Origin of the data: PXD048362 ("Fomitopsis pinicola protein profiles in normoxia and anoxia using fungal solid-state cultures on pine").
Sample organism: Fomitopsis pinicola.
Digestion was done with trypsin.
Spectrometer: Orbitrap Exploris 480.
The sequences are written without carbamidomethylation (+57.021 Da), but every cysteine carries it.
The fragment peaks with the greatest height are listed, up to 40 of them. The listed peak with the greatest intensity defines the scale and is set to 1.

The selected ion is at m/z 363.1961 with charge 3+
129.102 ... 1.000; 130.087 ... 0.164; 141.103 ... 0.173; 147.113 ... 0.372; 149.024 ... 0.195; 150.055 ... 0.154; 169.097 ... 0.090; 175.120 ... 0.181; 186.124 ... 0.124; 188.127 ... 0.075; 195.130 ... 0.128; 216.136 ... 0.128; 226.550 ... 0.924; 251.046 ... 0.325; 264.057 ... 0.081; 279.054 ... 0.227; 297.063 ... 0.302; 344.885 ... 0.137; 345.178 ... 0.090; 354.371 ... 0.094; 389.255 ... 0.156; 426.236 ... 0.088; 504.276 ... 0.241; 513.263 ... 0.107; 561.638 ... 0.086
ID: KPAESADGGKK - 99%
Calculated mass: 1086.5669 Da
Precursor error: -0.4 ppm
Explained intensity: 40%
Cleavages seen: 5 of 10
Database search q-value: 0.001
Protein: tRNA-binding domain-containing protein (FOMPIDRAFT_1111941, S8EQJ2)
Position in protein: 204-214
Neutral mass: 1086.566 Da
Order taken from the database: K1-E4, G8-K10
Explained peaks:
129.102 ... 1.000 [y1-H2O]; 130.087 ... 0.164 [y1-NH3]; 141.103 ... 0.173 [?]; 147.113 ... 0.372 [y1]; 149.024 ... 0.195 [?]; 150.055 ... 0.154 [?]; 169.097 ... 0.090 [?]; 175.120 ... 0.181 [?]; 186.124 ... 0.124 [?]; 188.127 ... 0.075 [?]; 195.130 ... 0.128 [y4(2+)]; 216.136 ... 0.128 [?]; 226.550 ... 0.924 [?]; 251.046 ... 0.325 [?]; 264.057 ... 0.081 [?]; 279.054 ... 0.227 [?]; 297.063 ... 0.302 [?]; 344.885 ... 0.137 [?]; 345.178 ... 0.090 [?]; 354.371 ... 0.094 [?]; 389.255 ... 0.156 [y4]; 426.236 ... 0.088 [b4]; 504.276 ... 0.241 [y5]; 513.263 ... 0.107 [b5]; 561.638 ... 0.086 [?]